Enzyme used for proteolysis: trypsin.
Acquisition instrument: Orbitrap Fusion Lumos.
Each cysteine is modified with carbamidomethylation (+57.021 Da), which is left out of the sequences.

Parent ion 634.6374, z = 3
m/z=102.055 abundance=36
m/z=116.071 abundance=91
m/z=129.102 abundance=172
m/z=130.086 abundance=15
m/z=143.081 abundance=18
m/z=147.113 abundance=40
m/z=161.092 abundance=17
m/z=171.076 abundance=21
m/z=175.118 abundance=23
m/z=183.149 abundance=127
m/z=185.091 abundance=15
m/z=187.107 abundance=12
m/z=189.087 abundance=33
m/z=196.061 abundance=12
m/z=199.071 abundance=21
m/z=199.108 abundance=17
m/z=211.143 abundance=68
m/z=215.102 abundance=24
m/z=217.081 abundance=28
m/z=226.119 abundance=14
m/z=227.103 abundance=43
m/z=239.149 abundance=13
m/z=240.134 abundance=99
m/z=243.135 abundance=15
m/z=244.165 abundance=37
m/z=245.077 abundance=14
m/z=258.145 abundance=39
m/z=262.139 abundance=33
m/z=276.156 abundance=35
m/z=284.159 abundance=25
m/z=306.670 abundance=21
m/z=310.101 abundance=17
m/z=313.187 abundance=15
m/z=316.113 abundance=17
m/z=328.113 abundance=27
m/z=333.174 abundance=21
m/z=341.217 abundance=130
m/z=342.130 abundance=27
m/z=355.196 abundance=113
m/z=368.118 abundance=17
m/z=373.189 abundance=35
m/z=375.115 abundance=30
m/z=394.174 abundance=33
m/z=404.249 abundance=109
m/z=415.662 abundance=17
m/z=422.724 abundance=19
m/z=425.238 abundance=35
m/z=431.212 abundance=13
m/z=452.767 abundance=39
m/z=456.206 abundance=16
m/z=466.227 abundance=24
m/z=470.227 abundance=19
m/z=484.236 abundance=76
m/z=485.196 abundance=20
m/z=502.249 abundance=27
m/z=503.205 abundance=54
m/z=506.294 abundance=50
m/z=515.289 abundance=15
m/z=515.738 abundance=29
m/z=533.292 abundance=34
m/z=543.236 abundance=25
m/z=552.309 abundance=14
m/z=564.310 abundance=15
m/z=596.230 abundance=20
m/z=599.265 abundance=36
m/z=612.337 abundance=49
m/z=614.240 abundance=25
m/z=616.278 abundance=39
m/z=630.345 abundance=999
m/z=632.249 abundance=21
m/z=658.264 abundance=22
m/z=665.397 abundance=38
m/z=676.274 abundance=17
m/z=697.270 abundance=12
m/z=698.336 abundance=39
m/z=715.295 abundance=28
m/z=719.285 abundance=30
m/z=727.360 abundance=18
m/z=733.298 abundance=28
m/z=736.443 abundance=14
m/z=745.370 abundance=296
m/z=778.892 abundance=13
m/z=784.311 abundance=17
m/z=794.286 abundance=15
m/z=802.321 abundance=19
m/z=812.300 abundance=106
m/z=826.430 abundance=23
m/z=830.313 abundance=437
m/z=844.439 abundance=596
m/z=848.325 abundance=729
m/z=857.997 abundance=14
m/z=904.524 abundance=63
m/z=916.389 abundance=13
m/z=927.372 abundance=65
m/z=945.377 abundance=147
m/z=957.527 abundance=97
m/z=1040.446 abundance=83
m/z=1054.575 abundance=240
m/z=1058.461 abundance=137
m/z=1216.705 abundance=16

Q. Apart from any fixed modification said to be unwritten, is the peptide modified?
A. No modifications to list.

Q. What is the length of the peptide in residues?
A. Residue count: 17.

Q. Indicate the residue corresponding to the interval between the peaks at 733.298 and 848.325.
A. The gap is 115.027, which matches aspartate (D), residue mass 115.027.

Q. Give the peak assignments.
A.
  147.113 y1
  276.156 y2
  404.249 y3
  533.292 y4
  630.345 y5
  745.370 y6
  373.189 y6^2
  844.439 y7
  422.724 y7^2
  957.527 y8
  1054.575 y9
  778.892 y14^2
  217.081 b2
  676.274 b6
  733.298 b7
  848.325 b8
  945.377 b9
  1058.461 b10
  129.102 y1-H2O
  130.086 y1-NH3
  258.145 y2-H2O
  612.337 y5-H2O
  306.670 y5-H2O^2
  727.360 y6-H2O
  826.430 y7-H2O
  199.071 b2-H2O
  328.113 b3-H2O
  456.206 b4-H2O
  543.236 b5-H2O
  658.264 b6-H2O
  830.313 b8-H2O
  415.662 b8-H2O^2
  927.372 b9-H2O
  1040.446 b10-H2O
  102.055 a1
  189.087 a2
  183.149 PI-CO internal
  187.107 VD-CO internal
  199.108 PE-CO internal
  211.143 PI internal
  215.102 VD internal
  227.103 PE internal
  342.130 DPE internal
  355.196 PEK internal
  375.115 SDGD internal
  425.238 DPIV internal
  470.227 DPEK internal
  484.236 PEKE internal

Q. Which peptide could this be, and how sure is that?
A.
  ESEKSDGDPIVDPEKEK	99%

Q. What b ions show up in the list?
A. b2, b6, b7, b8, b9 and b10.

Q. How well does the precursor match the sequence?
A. The error is +0.1 ppm, given a calculated m/z of 634.6373.

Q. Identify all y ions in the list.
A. y1, y2, y3, y4, y5, y6, y7, y8, y9 and y14.